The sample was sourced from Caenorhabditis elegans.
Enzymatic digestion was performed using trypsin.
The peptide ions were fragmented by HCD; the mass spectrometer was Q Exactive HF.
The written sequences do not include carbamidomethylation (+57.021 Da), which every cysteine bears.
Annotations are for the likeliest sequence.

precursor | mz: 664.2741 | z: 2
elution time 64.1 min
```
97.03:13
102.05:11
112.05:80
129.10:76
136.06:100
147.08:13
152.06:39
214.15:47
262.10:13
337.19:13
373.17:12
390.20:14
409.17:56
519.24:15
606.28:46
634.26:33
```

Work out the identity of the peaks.
147.08 = y1 +Q, 262.10 = y2 +D, 390.20 = y3 +K, 519.24 = y4 +E, 634.26 = y5 +D, 373.17 = y3-NH3, 214.15 = a2, 102.05 = Imm-E

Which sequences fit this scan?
{"QIS(+79.97)DAVDEKDQ": 0.99}

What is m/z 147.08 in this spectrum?
m/z 147.08 is assigned as y1, that is, the last residue (Q), charge 1+.

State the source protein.
RNA polymerase II subunit A C-terminal domain phosphatase (fcp-1, Q95QG8), residues 649 to 659.

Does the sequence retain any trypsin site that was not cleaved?
After K9; 1 in total.